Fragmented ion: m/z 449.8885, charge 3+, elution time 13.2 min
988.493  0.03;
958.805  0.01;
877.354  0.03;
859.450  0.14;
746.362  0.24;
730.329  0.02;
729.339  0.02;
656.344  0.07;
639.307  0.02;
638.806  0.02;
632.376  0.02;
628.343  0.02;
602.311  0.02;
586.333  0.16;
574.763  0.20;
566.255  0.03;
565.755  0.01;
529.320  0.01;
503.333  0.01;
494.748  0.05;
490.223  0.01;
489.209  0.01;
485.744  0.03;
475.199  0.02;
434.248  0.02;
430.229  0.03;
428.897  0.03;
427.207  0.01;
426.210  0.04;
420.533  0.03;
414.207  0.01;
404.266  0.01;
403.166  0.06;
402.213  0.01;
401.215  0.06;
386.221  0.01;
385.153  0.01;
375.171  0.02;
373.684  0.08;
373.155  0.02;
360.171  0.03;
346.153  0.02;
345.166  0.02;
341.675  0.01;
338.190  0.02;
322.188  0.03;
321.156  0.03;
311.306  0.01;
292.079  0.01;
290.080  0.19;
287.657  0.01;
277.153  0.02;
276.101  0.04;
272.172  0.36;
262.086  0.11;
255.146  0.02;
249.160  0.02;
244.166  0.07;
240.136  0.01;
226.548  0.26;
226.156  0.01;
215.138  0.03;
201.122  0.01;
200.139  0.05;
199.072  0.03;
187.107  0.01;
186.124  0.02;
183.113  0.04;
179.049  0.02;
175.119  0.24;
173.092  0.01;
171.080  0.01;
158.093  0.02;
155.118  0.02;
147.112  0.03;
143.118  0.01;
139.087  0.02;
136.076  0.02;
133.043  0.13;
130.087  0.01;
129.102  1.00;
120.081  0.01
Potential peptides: {"AKC(+57.02)EIC(+57.02)GKEPR": "confident"}
Mods: carbamidomethylation on C3 and carbamidomethylation on C6; Elemental formula: C54H94N18O18S2; Calculated monoisotopic mass: 1346.6435 Da; Error: +0.1 ppm; Cleavages seen: 9 of 10; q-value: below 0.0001; Source protein: Large ribosomal subunit protein bL28 (rpmB, H9UCV9); Location: 2-12; Protein's organism: Fervidobacterium pennivorans
Peaks accounted for: 133.043 immonium C(cam), 158.093 y1-NH3, 175.119 y1, 183.113 b2-NH3, 200.139 b2, 255.146 y2-NH3, 272.172 y2, 346.153 internal C(+57.02)GK, 360.171 b3, 373.155 b6-NH3++, 373.684 y6++, 385.153 internal C(+57.02)EI-H2O, 401.215 y3, 403.166 internal C(+57.02)EI, 426.210 y10+++, 430.229 y7++, 475.199 internal C(+57.02)GKE, 485.744 y8-H2O++, 489.209 b4, 494.748 y8++, 565.755 y9-H2O++, 566.255 y9-NH3++, 574.763 y9++, 586.333 y5, 638.806 y10++, 639.307 y10++ isotope, 729.339 y6-NH3, 746.362 y6, 859.450 y7, 988.493 y8

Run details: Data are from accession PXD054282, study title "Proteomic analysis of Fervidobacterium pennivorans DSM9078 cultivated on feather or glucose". Sample: Fervidobacterium pennivorans DSM 9078. Conditions of this sample: strain: DSM 9078; genome: CP003260. Protease for the digest: trypsin. Run on Orbitrap Exploris 480.